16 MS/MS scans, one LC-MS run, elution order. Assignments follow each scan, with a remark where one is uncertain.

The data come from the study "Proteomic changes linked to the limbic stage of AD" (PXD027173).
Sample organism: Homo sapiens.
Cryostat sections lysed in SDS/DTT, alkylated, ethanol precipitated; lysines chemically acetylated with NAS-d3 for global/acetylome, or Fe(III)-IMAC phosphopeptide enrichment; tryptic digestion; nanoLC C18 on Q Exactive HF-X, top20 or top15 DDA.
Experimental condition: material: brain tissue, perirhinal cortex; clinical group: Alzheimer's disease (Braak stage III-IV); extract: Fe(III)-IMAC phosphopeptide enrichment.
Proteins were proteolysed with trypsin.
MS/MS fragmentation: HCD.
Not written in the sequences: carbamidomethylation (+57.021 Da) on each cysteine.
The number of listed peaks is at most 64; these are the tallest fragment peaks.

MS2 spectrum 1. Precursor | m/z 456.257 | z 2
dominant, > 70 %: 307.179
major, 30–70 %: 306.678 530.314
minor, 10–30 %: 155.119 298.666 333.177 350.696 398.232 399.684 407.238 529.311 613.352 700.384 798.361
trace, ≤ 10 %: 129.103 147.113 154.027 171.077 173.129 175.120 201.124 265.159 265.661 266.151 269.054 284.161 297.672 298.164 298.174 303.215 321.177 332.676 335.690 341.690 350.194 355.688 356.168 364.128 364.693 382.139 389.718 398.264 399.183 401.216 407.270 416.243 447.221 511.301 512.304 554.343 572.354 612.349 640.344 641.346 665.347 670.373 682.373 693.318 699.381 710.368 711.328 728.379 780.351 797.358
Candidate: EPRKEPR
Match confidence: 90%
Modifications: none
Molecular formula: C38H66N14O12
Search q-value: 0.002
Residues whose order the peaks leave open: E1-R3
Ion assignments: 175.12: y1, 265.16: y4^2+, 401.22: y3, 511.30: b4, 529.31: y4, 612.35: a5, 640.34: b5

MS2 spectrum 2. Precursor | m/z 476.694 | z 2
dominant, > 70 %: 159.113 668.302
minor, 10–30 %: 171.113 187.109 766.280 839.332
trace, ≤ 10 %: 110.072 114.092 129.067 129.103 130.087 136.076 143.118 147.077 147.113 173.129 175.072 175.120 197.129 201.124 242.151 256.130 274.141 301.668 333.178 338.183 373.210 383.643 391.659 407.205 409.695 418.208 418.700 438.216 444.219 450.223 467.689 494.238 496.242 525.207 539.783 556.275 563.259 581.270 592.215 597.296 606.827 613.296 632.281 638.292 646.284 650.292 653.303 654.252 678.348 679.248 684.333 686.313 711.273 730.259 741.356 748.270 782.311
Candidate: SVSSSS[Phospho]YR
Match confidence: 75%
Lower-ranked matches: SVSSS[Phospho]SYR [20%]
Ion assignments, taking the likeliest candidate: 136.08: imm(Y), 147.08: internal SS-CO, 159.11: a2, 175.07: internal SS, 175.12: y1, 187.11: b2, 256.13: b3-H2O, 274.14: b3, 338.18: y2, 383.64: y6^2+, 407.21: y3-H3PO4, 467.69: precursor-H2O^2+, 494.24: y4-H3PO4, 581.27: y5-H3PO4, 592.22: y4, 668.30: y6-H3PO4, 679.25: y5, 748.27: y6-H2O, 766.28: y6

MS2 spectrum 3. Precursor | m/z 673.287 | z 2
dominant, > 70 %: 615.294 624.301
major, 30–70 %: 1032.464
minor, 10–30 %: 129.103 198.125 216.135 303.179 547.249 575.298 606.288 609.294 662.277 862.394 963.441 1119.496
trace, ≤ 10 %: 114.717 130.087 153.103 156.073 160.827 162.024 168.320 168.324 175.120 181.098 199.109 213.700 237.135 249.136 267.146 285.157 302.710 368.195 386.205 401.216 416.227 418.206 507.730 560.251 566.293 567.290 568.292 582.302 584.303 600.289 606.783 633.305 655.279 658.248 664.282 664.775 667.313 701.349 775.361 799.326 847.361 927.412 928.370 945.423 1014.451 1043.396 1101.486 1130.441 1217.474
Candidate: KSS[Phospho]TSIDEDAGR
Match confidence: 99%
Modifications: phosphorylation on S3
Molecular formula: C49H85N16O26P
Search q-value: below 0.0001
Residues whose order the peaks leave open: A10-G11
Ion assignments: 175.12: y1, 198.13: b2-H2O, 199.11: b2-NH3, 216.14: b2, 285.16: b3-H3PO4, 303.18: y3, 386.21: b4-H3PO4, 418.21: y4, 547.25: y5, 560.25: y11-H3PO4^2+, 624.30: precursor-H3PO4^2+, 662.28: y6, 664.28: precursor-H2O^2+, 664.78: precursor-NH3^2+, 701.35: b7-H3PO4, 775.36: y7, 799.33: b7, 862.39: y8, 928.37: b8, 945.42: b9-H3PO4, 963.44: y9, 1032.46: y10-H3PO4, 1043.40: b9, 1119.50: y11-H3PO4, 1130.44: y10, 1217.47: y11

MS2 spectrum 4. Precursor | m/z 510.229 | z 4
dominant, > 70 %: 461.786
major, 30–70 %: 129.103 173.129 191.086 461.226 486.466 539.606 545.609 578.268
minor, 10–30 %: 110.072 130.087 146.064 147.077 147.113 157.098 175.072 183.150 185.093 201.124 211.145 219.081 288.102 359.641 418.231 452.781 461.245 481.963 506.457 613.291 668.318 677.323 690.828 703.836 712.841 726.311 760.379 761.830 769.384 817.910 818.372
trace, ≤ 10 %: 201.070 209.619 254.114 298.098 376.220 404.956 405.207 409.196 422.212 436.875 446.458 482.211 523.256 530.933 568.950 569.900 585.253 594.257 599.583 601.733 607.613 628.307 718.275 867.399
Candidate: MSSPLASSHNSQTS[Phospho]MHKK
Match confidence: 35%
Lower-ranked matches: MSSPLASSHNS[Phospho]QTSMHKK [15%]; MSSPLASS[Phospho]HNSQTSMHKK [15%]; MSSPLASSHNSQT[Phospho]SMHKK [15%]
Ion assignments, taking the likeliest candidate: 110.07: imm(H), 129.10: y1-H2O, 130.09: y1-NH3, 147.11: y1, 191.09: a2, 201.07: b2-H2O, 219.08: b2, 288.10: b3-H2O, 578.27: y15^3+, 677.32: y12-H3PO4^2+, 712.84: y13-H3PO4^2+, 726.31: y12^2+, 761.83: y13^2+, 769.38: y14-H3PO4^2+, 817.91: y15-H3PO4^2+, 818.37: y14^2+

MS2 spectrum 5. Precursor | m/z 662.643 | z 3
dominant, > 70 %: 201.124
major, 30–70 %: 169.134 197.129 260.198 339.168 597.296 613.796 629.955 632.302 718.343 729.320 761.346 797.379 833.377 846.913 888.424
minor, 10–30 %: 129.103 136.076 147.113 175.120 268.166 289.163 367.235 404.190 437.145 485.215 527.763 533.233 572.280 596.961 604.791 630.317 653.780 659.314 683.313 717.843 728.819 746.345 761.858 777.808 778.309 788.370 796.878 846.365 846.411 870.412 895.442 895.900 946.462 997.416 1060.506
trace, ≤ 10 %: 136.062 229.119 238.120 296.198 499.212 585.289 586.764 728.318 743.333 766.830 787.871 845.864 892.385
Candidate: VPVASPS[Phospho]AHNISSSGGAPDR
Match confidence: 98%
Modifications: phosphorylation on S7
Molecular formula: C79H129N26O32P
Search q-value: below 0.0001
Residues whose order the peaks leave open: V1-P2, P6-H9, G15-D19
Ion assignments: 169.13: a2, 175.12: y1, 197.13: b2, 268.17: internal PVA, 296.20: b3, 367.24: b4, 572.28: y6, 659.31: y7, 717.84: y15-H3PO4^2+, 718.34: y15-H3PO4^2+ isotope, 729.32: y8-NH3, 746.35: y8, 766.83: y15^2+, 796.88: y17-H3PO4^2+, 833.38: y9, 845.86: y17^2+, 846.37: y17^2+ isotope, 846.41: y18-H3PO4^2+, 846.91: y18-H3PO4^2+ isotope, 946.46: y10, 1060.51: y11

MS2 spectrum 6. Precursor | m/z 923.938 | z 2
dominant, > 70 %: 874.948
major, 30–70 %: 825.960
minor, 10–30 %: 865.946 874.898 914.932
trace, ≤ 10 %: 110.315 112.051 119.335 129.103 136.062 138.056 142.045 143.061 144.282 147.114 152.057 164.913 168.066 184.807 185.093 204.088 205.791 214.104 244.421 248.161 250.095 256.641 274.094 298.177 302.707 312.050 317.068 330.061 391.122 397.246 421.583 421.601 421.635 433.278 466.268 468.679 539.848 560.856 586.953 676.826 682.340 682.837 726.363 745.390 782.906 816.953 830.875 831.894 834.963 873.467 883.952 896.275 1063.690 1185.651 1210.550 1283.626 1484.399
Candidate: SPLVS[Phospho]PSKS[Phospho]LEEGTKK
Match confidence: 75%
Lower-ranked matches: SPLVS[Phospho]PS[Phospho]KSLEEGTKK [10%]
Ion assignments, taking the likeliest candidate: 129.10: y1-H2O, 147.11: y1, 185.09: b2, 298.18: b3, 397.25: b4, 433.28: y4, 466.27: b5-H3PO4, 676.83: y12-H3PO4^2+, 726.36: y13-H3PO4^2+, 782.91: y14-H3PO4^2+, 831.89: y14^2+, 873.47: y8-H3PO4, 874.95: precursor-H3PO4^2+, 914.93: precursor-H2O^2+, 1185.65: y11-H3PO4, 1283.63: y11

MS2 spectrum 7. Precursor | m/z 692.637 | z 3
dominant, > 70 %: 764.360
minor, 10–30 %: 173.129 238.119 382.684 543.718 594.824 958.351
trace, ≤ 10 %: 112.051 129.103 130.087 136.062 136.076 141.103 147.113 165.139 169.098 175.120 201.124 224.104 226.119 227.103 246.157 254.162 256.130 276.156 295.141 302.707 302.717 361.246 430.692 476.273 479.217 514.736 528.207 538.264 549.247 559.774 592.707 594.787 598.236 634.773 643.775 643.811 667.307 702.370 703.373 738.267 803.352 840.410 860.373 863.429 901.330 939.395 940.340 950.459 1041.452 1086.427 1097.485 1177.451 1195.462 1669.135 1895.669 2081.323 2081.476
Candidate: RPMS[Phospho]GEYGPASVPEYEAR
Match confidence: 99%
Modifications: phosphorylation on S4
Molecular formula: C86H131N24O32PS
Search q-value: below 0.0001
Residues whose order the peaks leave open: R1-P2, M3-E6, Y15-E16
Ion assignments: 136.08: imm(Y), 141.10: internal PA-CO, 169.10: internal PA, 175.12: y1, 226.12: internal GPA, 227.10: internal PE, 246.16: y2, 254.16: b2, 256.13: b5-H3PO4^2+, 382.68: y6^2+, 430.69: b8-H3PO4^2+, 479.22: b9-H3PO4^2+, 514.74: b10-H3PO4^2+, 528.21: b9^2+, 538.26: y4, 559.77: y10^2+, 598.24: b11-H2O^2+, 667.31: y5, 738.27: b6, 764.36: y6, 803.35: b7-H3PO4, 860.37: b8-H3PO4, 863.43: y7, 901.33: b7, 940.34: b8-H2O, 950.46: y8, 958.35: b8, 1195.46: b11-H2O

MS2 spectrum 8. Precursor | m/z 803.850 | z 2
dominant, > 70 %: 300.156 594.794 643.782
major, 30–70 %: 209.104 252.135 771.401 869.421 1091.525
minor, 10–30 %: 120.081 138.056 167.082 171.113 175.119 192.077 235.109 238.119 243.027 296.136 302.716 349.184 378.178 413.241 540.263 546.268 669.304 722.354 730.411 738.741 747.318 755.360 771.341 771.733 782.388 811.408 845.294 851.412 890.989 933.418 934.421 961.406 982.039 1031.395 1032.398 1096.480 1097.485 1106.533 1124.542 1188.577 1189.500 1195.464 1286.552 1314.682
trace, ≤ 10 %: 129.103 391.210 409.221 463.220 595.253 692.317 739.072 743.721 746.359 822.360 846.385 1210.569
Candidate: LGELYSVGESDKET[Phospho]
Match confidence: 55%
Lower-ranked matches: LGELYSVGES[Phospho]DKET [45%]
Ion assignments, taking the likeliest candidate: 171.11: b2, 300.16: b3, 413.24: b4, 845.29: y7, 846.39: y8-H3PO4, 933.42: y9-H3PO4, 1031.40: y9, 1096.48: y10-H3PO4

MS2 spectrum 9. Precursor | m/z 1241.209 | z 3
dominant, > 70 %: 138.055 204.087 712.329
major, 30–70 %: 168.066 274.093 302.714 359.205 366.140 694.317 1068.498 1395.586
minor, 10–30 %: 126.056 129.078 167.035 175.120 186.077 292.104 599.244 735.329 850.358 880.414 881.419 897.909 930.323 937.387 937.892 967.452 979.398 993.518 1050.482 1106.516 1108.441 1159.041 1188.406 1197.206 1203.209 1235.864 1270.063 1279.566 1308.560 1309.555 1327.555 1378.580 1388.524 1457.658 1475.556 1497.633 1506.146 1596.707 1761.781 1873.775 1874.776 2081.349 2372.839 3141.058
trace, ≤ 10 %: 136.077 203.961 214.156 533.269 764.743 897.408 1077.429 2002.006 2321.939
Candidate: GEHSSTLPASTPSYTSGTSPTS[Phospho]LSSLEEDSDSSPSR
Match confidence: 25%
Lower-ranked matches: GEHSSTLPASTPSYTSGTS[Phospho]PTSLSSLEEDSDSSPSR [20%]; GEHSSTLPASTPSYTSGTSPTSLS[Phospho]SLEEDSDSSPSR [15%]; GEHSSTLPASTPSYTSGTSPT[Phospho]SLSSLEEDSDSSPSR [10%]
Ion assignments, taking the likeliest candidate: 136.08: imm(Y), 175.12: y1, 359.21: y3, 533.27: y5, 599.24: b6, 694.32: b7-H2O, 712.33: b7, 735.33: y7, 850.36: y8, 880.41: b9, 937.39: y17^2+, 937.89: y17^2+ isotope, 967.45: b10, 979.40: y9, 1050.48: b11-H2O, 1068.50: b11, 1108.44: y10, 1308.56: y12, 1309.56: y12 isotope, 1327.56: y25^2+, 1395.59: y13, 1873.78: y17, 1874.78: y17 isotope

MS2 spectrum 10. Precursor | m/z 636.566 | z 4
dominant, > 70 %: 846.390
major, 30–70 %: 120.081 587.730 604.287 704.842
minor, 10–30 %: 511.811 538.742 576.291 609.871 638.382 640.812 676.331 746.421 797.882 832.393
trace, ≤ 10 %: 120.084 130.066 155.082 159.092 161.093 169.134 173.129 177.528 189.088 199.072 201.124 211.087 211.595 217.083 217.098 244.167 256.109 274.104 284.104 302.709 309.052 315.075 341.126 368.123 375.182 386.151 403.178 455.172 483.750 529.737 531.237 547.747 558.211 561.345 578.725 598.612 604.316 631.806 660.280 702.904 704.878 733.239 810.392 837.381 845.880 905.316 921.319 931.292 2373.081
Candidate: TSPCQS[Phospho]PTISEGPVPSLPIRPSR
Match confidence: 85%
Modifications: phosphorylation on S6
Molecular formula: C105H176N31O38PS
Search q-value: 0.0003
Residues whose order the peaks leave open: T1-S2, P3-I9, P15-R23
Ion assignments: 161.09: a2, 189.09: b2, 511.81: y9^2+, 561.35: y10^2+, 609.87: y11^2+, 638.38: y12^2+, 702.90: y13^2+, 746.42: y14^2+, 921.32: b8-H2O

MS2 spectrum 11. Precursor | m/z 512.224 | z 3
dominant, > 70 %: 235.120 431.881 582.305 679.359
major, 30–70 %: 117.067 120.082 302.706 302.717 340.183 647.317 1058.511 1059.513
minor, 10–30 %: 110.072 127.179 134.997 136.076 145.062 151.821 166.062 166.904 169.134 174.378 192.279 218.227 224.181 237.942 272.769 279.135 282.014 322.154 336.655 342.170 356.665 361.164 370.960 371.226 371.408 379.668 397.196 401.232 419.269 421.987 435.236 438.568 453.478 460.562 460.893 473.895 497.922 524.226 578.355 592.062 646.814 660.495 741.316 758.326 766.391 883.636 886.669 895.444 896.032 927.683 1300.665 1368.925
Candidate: GSPHYFS[Phospho]PFRPY
Match confidence: 80%
Lower-ranked matches: GS[Phospho]PHYFSPFRPY [15%]
Ion assignments, taking the likeliest candidate: 110.07: imm(H), 117.07: a2, 120.08: imm(F), 136.08: imm(Y), 145.06: b2, 279.14: y2, 322.15: internal SPH, 340.18: y5^2+, 361.16: b4-H2O, 379.67: b7-H3PO4^2+, 401.23: internal PFR, 435.24: y3, 524.23: b5-H2O, 582.31: y4, 646.81: y10-H3PO4^2+, 679.36: y5, 758.33: b7-H3PO4, 895.44: y7-H3PO4, 1058.51: y8-H3PO4, 1059.51: y8-H3PO4 isotope

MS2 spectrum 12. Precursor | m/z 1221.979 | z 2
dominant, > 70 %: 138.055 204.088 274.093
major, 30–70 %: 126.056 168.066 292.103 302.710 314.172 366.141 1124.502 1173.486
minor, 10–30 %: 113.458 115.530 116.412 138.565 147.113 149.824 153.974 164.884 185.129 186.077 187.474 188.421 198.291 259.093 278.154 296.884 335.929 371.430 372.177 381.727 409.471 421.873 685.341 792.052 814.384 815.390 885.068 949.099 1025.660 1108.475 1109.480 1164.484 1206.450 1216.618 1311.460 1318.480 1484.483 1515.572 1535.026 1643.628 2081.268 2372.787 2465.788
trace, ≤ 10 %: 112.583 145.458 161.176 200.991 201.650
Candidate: IAELEEEQS[Phospho]QGSTTNS[Phospho]DWMK
Match confidence: 70%
Lower-ranked matches: IAELEEEQS[Phospho]QGSTT[Phospho]NSDWMK [10%]; IAELEEEQS[Phospho]QGST[Phospho]TNSDWMK [5%]
Ion assignments, taking the likeliest candidate: 147.11: y1, 185.13: b2, 278.15: y2, 314.17: b3, 685.34: b6, 814.38: b7, 1108.48: y10-H3PO4, 1109.48: y10-H3PO4 isotope, 1206.45: y10, 1484.48: y12-NH3

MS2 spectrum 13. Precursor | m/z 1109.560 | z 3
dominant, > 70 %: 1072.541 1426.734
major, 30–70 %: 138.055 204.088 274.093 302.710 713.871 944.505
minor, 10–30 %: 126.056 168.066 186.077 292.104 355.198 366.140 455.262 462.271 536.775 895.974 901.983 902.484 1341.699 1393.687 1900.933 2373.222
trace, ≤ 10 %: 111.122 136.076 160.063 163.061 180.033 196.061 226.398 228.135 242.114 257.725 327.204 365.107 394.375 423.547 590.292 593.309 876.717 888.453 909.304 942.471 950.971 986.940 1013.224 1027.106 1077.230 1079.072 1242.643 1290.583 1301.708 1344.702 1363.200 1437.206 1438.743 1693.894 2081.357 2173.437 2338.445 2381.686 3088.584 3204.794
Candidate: LNNLS[Phospho]PAPHLASGSPPPGLPSGLPSGLQSGSPSR
Match confidence: 80%
Lower-ranked matches: LNNLSPAPHLASGS[Phospho]PPPGLPSGLPSGLQSGSPSR [5%]
Ion assignments, taking the likeliest candidate: 228.14: b2, 242.11: internal GSP, 355.20: internal GLPS, 455.26: b4, 462.27: internal PPPGL, 536.78: y11^2+, 590.29: y6, 593.31: y12^2+, 713.87: y15^2+, 888.45: y9, 895.97: y19^2+, 901.98: b19-H3PO4^2+, 902.48: b19-H3PO4^2+ isotope, 944.51: y20^2+, 950.97: b19^2+, 1072.54: y11, 1079.07: b23-H3PO4^2+, 1242.64: y13, 1341.70: b14-H3PO4, 1344.70: y29-NH3^2+, 1426.73: y15, 1438.74: b15-H3PO4, 1693.89: y18, 1900.93: b19

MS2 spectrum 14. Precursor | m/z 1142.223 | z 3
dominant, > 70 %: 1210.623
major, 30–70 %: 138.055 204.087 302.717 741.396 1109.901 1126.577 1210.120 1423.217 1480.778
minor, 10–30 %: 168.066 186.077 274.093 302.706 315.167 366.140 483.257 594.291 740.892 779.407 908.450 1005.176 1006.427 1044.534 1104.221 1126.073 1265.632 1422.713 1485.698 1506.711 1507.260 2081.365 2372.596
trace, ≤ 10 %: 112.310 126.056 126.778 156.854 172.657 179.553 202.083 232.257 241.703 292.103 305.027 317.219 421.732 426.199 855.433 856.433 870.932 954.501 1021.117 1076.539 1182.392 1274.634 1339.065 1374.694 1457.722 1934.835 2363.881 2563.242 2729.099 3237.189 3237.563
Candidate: NSLVS[Phospho]PAQEPAPLQTAMEPQTTVVHNATDGIK
Match confidence: 90%
Modifications: phosphorylation on S5
Molecular formula: C143H235N40O53PS
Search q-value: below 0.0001
Residues whose order the peaks leave open: N1-S2, V4-S5, P6-Q8, P10-A11, P12-A16, M17-E18, P19-V23, H25-D29, G30-K32
Ion assignments: 202.08: b2, 315.17: b3, 317.22: y3, 426.20: internal PAQE, 483.26: b5-H3PO4, 594.29: internal PAQEPA, 740.89: y14^2+, 741.40: y14^2+ isotope, 779.41: b8-H3PO4, 855.43: y8, 856.43: y8 isotope, 870.93: y16^2+, 908.45: b9-H3PO4, 954.50: y9, 1006.43: b9, 1076.54: b11-H3PO4, 1126.07: y21^2+, 1126.58: y21^2+ isotope, 1210.12: y23^2+, 1210.62: y23^2+ isotope, 1265.63: y24-H2O^2+, 1274.63: y24^2+, 1422.71: y27^2+, 1423.22: y27^2+ isotope, 1480.78: y14

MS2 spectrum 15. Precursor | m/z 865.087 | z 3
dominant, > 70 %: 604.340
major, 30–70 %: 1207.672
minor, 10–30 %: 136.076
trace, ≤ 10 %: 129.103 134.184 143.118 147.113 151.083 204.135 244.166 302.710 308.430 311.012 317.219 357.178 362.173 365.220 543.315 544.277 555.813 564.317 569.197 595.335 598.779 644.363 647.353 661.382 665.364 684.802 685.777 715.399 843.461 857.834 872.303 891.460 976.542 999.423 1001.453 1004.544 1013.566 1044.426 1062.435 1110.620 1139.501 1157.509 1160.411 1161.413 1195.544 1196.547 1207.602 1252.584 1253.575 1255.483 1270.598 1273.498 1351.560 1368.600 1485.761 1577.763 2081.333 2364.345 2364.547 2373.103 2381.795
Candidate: S[Phospho]SSLNSTDSGSGLLPPGLQATPELGK
Match confidence: 40%
Lower-ranked matches: SSS[Phospho]LNSTDSGSGLLPPGLQATPELGK [25%]; SS[Phospho]SLNSTDSGSGLLPPGLQATPELGK [25%]
Ion assignments, taking the likeliest candidate: 129.10: y1-H2O, 147.11: y1, 204.14: y2, 317.22: y3, 357.18: b4-H3PO4, 365.22: internal LPPG, 543.32: y5, 555.81: y11^2+, 564.32: internal PPGLQA, 569.20: b5, 595.34: y12-H2O^2+, 604.34: y12^2+, 644.36: y6, 715.40: y7, 843.46: y8, 872.30: b8, 1013.57: y10, 1062.44: b12-H3PO4, 1110.62: y11, 1160.41: b12, 1161.41: b12 isotope, 1207.67: y12, 1255.48: b13-H2O, 1273.50: b13, 2373.10: b24-NH3

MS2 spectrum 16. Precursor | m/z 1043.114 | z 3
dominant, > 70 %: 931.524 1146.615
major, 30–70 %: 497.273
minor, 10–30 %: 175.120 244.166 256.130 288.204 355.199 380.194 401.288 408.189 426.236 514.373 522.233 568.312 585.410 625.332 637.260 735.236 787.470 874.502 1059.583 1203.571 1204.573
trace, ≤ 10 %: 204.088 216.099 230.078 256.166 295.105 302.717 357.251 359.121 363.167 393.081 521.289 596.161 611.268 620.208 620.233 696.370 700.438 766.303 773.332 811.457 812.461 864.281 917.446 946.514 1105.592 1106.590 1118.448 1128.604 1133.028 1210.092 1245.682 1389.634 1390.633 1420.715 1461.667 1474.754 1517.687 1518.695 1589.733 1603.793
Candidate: [Gln->pyro-Glu]-QNS[Phospho]LNDEGCQSDLEDNVSQGSSDALLLR
Match confidence: 99%
Modifications: cyclisation to pyroglutamate on the N-terminus and phosphorylation on S3
Molecular formula: C121H196N37O56PS
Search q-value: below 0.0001
Residues whose order the peaks leave open: Q1-S3, L4-N5, G8-L13, D15-N16
Ion assignments: 175.12: y1, 216.10: internal QS, 230.08: internal ND, 288.20: y2, 295.11: b3-H3PO4, 359.12: internal NDE, 393.08: b3, 401.29: y3, 408.19: b4-H3PO4, 514.37: y4, 521.29: y10-H2O^2+, 522.23: b5-H3PO4, 585.41: y5, 620.21: b5, 637.26: b6-H3PO4, 700.44: y6, 735.24: b6, 766.30: b7-H3PO4, 787.47: y7, 864.28: b7, 874.50: y8, 931.52: y9, 1059.58: y10, 1128.60: y11-H2O, 1146.62: y11, 1245.68: y12, 1474.75: y14, 1603.79: y15